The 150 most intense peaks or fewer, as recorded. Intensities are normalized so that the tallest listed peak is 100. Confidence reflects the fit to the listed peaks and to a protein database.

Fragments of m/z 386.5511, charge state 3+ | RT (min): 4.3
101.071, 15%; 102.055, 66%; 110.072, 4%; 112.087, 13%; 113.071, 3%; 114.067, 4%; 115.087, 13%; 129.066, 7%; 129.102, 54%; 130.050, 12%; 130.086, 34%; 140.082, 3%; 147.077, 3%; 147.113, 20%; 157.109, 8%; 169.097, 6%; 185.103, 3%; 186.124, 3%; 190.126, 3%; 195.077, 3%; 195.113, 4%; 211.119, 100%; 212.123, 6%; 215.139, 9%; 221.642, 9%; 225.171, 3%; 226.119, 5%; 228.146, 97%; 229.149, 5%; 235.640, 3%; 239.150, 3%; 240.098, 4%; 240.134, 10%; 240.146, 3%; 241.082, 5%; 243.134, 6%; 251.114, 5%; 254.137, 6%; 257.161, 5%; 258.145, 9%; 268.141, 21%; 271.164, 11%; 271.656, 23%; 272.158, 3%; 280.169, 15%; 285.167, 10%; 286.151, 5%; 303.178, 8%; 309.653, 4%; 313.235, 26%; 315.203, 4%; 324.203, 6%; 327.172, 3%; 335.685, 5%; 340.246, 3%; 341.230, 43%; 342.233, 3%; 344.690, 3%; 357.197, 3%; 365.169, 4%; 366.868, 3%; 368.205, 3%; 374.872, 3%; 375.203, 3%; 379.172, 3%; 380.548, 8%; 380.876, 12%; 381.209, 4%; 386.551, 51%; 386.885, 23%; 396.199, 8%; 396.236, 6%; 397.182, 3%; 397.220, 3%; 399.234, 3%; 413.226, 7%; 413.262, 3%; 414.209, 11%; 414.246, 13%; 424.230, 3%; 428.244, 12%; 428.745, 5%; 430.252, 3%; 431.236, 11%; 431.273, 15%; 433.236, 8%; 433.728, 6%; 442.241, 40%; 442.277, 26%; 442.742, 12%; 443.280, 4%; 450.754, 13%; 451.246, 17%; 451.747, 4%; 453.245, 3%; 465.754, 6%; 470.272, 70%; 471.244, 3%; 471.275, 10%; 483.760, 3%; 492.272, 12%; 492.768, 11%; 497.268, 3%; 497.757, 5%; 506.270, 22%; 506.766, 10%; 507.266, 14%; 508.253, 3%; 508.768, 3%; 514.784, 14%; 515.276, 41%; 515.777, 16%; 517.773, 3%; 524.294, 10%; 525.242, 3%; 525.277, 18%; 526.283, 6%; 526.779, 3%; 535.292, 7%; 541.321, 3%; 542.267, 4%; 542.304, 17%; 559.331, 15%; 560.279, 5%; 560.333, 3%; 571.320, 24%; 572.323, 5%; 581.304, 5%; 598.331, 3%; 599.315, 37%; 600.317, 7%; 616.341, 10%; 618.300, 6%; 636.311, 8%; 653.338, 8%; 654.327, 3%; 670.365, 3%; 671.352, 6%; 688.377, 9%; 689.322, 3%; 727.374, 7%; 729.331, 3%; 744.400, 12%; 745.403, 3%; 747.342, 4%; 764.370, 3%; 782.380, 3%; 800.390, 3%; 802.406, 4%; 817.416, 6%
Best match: ARIEEQRQK [0.99]
Formula: C47H84N18O16
Mass error: +0.2 ppm
Intensity explained: 67%
Backbone bonds with an ion: 7 of 8
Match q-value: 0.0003
Organism: Mus musculus
Observed mass: 1156.631 Da
Order taken from the database: A1-R2
Peak identities: imm. Q = 101.07, imm. E = 102.06, imm. R-NH3 = 112.09, y1-H2O = 129.10, y1-NH3 = 130.09, y1 = 147.11, b2-NH3 = 211.12, b2-NH3 13C = 212.12, int. IE-CO = 215.14, b2 = 228.15, b2 13C = 229.15, b4^2 = 235.64, int. IE = 243.13, y2-H2O = 257.16, y2-NH3 = 258.15, y4-NH3^2 = 271.66, y4-NH3^2 13C = 272.16, y4^2 = 280.17, int. QR = 285.17, a3 = 313.24, b3-NH3 = 324.20, y5-H2O^2 = 335.69, b3 = 341.23, b3 13C = 342.23, y5^2 = 344.69, p-H2O^3 = 380.55, p-NH3^3 = 380.88, p-NH3^3 13C = 381.21, p^3 = 386.55, p^3 13C = 386.89, int. EQR-H2O = 396.20, int. RIE = 399.23, int. QRQ = 413.23, y3-H2O = 413.26, int. EQR = 414.21, y3-NH3 = 414.25, y3 = 431.27, b7-H2O^2 = 433.24, b7-NH3^2 = 433.73, b7^2 = 442.24, a4 = 442.28, b7^2 13C = 442.74, a4 13C = 443.28, b4-NH3 = 453.25, y7^2 = 465.75, b4 = 470.27, b4 13C = 471.28, b8-H2O^2 = 497.27, b8-NH3^2 = 497.76, b8^2 = 506.27, y8-NH3^2 = 535.29, y4-H2O = 541.32, int. EQRQ = 542.27, y4-NH3 = 542.30, y4 = 559.33, y4 13C = 560.33, a5 = 571.32, a5 13C = 572.32, b5-H2O = 581.30, b5 = 599.32, b5 13C = 600.32, y5-H2O = 670.37, y5-NH3 = 671.35, y5 = 688.38, b6 = 727.37, y6-NH3 = 800.39, y6 = 817.42

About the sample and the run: Species sampled: Mus musculus. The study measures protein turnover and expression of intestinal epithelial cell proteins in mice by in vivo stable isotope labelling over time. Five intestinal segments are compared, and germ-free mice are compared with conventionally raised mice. Recorded for this sample: treatment: germ-free. Protease for the digest: trypsin. The peptide ions were fragmented by HCD.